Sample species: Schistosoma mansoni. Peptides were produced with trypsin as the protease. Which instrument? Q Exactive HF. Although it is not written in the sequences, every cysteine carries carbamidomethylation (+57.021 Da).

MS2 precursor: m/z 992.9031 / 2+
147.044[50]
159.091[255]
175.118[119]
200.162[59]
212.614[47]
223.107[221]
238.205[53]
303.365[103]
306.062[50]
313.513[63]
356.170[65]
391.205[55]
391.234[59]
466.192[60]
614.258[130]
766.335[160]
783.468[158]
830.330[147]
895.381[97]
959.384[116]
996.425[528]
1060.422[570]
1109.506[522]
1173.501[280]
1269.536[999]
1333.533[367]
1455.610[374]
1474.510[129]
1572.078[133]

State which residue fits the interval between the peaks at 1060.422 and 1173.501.
The match is leucine or isoleucine (L/I): gap 113.079, residue mass 113.084.

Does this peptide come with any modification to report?
Yes - oxidation on M14.

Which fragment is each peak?
m/z 175.118: y1 +R
m/z 614.258: y4 +YM(ox)E
m/z 830.330: y6 +SE
m/z 1060.422: y8 +TE
m/z 1173.501: y9 +L
m/z 1333.533: y10 +C
m/z 466.192: b5
m/z 766.335: y6-64
m/z 895.381: y7-64
m/z 996.425: y8-64
m/z 1109.506: y9-64
m/z 1269.536: y10-64
m/z 1455.610: y11-64
m/z 223.107: a2
m/z 159.091: imm W

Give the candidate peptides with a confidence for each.
SYGGTWCLTESEYM(ox)ER
Conf.: 0.99

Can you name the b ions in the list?
b5.

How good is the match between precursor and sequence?
The theoretical m/z is 992.9062, which gives an error of -3.1 ppm.

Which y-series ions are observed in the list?
y1, y4, y6, y8, y9 and y10.